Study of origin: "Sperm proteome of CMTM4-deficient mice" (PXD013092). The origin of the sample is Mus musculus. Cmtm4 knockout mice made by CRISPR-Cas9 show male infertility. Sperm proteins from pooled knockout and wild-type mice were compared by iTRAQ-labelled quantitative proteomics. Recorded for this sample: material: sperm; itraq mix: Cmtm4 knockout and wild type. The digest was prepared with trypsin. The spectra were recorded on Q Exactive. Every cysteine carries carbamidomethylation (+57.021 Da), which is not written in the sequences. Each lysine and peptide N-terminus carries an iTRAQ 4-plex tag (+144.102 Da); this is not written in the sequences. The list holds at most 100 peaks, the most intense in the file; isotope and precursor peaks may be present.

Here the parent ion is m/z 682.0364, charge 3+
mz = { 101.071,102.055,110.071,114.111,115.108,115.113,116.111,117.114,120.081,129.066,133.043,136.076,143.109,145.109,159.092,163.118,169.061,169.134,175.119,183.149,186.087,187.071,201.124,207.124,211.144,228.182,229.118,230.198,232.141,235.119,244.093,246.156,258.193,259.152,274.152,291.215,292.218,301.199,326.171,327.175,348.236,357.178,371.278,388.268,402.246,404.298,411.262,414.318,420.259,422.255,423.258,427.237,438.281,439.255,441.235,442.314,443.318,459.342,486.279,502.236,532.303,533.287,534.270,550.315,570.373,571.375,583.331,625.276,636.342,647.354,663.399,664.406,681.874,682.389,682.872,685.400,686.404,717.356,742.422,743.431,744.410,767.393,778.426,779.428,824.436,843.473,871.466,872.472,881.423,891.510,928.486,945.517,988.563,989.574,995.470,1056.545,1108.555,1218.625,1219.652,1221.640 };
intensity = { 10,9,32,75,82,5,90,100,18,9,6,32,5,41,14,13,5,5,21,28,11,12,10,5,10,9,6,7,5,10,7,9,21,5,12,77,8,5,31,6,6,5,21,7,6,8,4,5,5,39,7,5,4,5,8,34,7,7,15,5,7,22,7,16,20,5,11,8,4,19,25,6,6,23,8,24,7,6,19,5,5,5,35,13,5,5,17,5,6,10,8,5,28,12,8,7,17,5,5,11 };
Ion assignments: 291.22 y1 +K, 422.26 y2 +M, 550.32 y3 +Q, 663.40 y4 +I, 778.43 y5 +D, 891.51 y6 +I, 988.56 y7 +P, 258.19 b1 +I, 371.28 b2 +L, 442.31 b3 +A, 570.37 b4 +Q, 685.40 b5 +D, 742.42 b6 +G, 871.47 b7 +E, 928.49 b8 +G, 1056.55 b9 +Q, 532.30 y3-H2O, 533.29 y3-NH3, 230.20 a1, 414.32 a3, 843.47 a7, 244.09 int GEG, 326.17 int PID, 357.18 int DIQ, 439.26 int PIDI, 101.07 immonium Q, 102.06 immonium E, 145.11 cleaved tag, 114.11 tag reporter, 115.11 tag reporter, 115.11 tag reporter, 116.11 tag reporter, 117.11 tag reporter, 292.22 y1 isotope, 327.18 int PID isotope, 423.26 y2 isotope, 443.32 b3 isotope, 571.38 b4 isotope, 664.41 y4 isotope, 686.40 b5 isotope, 743.43 b6 isotope, 779.43 y5 isotope, 872.47 b7 isotope, 989.57 y7 isotope
Best candidate: ILAQDGEGQPIDIQMK (0.99)
Elemental formula: C83[13C]6H150N22[15N]2O28S
Theoretical neutral mass: 2043.0914 Da
Error: -2.0 ppm
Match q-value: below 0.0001
Source protein: Filamin-B (Flnb, Q80X90)
Protein positions: 682-697
Species: Mus musculus
Observed mass: 2043.087 Da